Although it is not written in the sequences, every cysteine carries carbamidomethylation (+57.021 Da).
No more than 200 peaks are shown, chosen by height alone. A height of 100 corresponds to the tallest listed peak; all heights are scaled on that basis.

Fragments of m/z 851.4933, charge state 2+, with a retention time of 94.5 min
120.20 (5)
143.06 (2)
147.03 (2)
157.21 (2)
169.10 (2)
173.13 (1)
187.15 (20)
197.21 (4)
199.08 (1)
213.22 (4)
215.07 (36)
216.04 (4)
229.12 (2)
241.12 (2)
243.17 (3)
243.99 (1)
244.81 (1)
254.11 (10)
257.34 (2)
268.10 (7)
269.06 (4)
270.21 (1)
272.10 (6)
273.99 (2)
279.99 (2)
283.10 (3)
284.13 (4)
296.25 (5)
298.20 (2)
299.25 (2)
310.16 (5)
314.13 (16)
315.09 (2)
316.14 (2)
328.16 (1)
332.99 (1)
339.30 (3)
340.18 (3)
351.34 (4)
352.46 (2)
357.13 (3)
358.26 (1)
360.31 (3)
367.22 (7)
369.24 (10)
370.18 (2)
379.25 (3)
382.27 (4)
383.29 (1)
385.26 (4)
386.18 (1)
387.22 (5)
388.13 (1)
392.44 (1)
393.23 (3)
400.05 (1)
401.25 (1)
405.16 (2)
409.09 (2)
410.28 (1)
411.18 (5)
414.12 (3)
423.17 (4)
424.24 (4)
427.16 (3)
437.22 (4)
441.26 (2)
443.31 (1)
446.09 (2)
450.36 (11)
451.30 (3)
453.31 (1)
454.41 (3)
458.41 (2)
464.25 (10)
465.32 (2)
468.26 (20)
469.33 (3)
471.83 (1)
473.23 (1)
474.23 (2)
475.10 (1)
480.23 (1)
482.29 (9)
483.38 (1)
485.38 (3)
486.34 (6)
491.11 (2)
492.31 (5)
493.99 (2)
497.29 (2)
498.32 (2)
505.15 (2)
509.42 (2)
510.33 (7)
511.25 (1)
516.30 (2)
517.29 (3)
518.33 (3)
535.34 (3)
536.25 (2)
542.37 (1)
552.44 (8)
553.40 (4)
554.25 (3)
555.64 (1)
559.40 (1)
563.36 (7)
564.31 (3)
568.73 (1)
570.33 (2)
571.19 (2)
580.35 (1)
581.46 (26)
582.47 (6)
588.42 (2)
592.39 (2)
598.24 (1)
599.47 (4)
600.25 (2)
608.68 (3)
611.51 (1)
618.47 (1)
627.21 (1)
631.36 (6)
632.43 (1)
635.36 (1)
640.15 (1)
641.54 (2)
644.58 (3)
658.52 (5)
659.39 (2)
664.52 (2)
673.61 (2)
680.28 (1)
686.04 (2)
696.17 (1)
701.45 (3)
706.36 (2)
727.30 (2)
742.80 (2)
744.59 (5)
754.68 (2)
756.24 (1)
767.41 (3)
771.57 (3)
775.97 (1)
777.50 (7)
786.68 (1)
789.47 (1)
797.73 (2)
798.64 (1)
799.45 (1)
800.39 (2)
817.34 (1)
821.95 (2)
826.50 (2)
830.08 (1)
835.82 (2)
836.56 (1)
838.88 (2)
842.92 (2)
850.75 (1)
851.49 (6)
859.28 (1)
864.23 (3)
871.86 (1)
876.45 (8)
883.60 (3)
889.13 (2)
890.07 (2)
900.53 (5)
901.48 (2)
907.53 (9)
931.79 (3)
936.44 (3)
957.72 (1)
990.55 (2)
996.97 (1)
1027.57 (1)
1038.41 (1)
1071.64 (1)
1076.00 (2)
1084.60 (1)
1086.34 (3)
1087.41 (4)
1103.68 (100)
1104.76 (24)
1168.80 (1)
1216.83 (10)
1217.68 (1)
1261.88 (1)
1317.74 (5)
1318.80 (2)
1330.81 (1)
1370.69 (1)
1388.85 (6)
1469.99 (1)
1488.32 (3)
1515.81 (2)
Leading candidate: TLVATLPVYLNALEGK [firm, 99%]
Molecular formula: C79H132N18O23; Calculated monoisotopic mass: 1700.9713 Da; Precursor mass error: +0.5 ppm; Explained intensity: 42%; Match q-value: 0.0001; Taxon: Methylorubrum extorquens; Precursor neutral mass: 1700.972 Da; Order not fixed by the main ion series: T1-L2, P7-V8, Y9-L10, A12-K16
Fragment assignments: y5 (517.29) | y6 (631.36) | y8 (907.53) | y10 (1103.68) | y11 (1216.83) | y12 (1317.74) | y13 (1388.85) | b2 (215.07) | b3 (314.13) | b4 (385.26) | b5 (486.34) | b6 (599.47) | b2-H2O (197.21) | b3-H2O (296.25) | b4-H2O (367.22) | b5-H2O (468.26) | b6-H2O (581.46) | b8-H2O (777.50) | a2 or y2-NH3 (187.15) | b6-H2O 13C (582.47) | y6 13C (632.43) | y10 13C (1104.76) | y11 13C (1217.68) | y12 13C (1318.80)

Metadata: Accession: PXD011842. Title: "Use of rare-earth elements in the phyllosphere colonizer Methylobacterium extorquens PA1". organism=Methylorubrum extorquens PA1. The sample: strain: PA1; material: bacterial cells. The proteins underwent trypsin digestion. Setup: Orbitrap Fusion, HCD. Fragments were measured at unit resolution, so match them within 0.5 m/z.